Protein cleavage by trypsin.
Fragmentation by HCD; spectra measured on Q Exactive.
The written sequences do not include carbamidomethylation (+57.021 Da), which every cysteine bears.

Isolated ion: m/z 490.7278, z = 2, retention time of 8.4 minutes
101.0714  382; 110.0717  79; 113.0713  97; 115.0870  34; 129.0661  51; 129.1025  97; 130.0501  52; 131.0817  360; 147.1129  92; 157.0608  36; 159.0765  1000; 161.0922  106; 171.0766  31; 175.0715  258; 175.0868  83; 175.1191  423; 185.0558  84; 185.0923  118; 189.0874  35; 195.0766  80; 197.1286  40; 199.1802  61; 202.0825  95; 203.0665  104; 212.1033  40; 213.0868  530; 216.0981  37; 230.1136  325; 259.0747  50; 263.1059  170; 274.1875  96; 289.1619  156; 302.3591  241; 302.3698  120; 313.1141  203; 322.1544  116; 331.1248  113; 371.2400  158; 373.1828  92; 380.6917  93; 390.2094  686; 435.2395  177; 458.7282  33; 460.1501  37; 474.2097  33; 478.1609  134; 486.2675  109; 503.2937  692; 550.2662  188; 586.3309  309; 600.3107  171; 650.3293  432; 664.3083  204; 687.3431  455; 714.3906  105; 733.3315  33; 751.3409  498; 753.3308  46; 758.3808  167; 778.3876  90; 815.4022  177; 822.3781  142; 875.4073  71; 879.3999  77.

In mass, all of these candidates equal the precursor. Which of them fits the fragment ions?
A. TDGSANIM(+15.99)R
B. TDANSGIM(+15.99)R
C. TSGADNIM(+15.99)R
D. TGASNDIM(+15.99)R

Option D, TGASNDIM(+15.99)R. Compare the matched b and y ions: 4 for A, 4 for B, 6 for C and 10 for D.

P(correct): 99%
Interpreted peaks: y1 +R at 175.1191, y2 +M(+15.99) at 322.1544, y3 +I at 435.2395, y4 +D at 550.2662, y5 +N at 664.3083, y6 +S at 751.3409, y7 +A at 822.3781, y8 +G at 879.3999, b2 +TG at 159.0765, b3 +A at 230.1136, y3-CH4SO at 371.2400, y4-CH4SO at 486.2675, y5-CH4SO at 600.3107, y6-CH4SO at 687.3431, y6-H2O at 733.3315, y7-CH4SO at 758.3808, y8-CH4SO at 815.4022, b3-H2O at 212.1033, a2 at 131.0817, prec-CH4SO 2+ at 458.7282, GAS internal at 216.0981